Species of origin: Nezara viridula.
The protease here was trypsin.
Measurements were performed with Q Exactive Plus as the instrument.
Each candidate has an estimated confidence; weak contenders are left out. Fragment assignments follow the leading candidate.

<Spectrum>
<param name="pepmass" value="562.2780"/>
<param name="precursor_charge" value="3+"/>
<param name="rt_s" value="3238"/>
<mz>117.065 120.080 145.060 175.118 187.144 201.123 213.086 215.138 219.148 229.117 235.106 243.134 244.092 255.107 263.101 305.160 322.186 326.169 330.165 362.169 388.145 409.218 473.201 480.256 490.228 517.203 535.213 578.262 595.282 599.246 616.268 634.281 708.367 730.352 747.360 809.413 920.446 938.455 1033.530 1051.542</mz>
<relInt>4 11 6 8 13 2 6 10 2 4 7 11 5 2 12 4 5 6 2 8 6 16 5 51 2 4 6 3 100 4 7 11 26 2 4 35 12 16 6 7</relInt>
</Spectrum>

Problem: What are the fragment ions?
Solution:
175.118	y1+ +R
322.186	y2+ +F
409.218	y3+ +S
480.256	y4+ +A
595.282	y5+ +D
708.367	y6+ +L
809.413	y7+ +T
938.455	y8+ +E
1051.542	y9+ +L
145.060	b2+ +GS
388.145	b4+ +QD
535.213	b5+ +F
634.281	b6+ +V
747.360	b7+ +L
305.160	y2-NH3+
920.446	y8-H2O+
1033.530	y9-H2O+
255.107	b3-H2O+
517.203	b5-H2O+
616.268	b6-H2O+
117.065	a2+
187.144	int. TL-CO
201.123	int. LD-CO
215.138	int. TL
229.117	int. LD
235.106	int. SF
243.134	int. LE
244.092	int. QD
263.101	int. DF
330.165	int. TLD
362.169	int. DFV
490.228	int. QDFV
120.080	immonium F

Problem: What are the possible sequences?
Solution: GSQDFVLETLDASFR (0.99)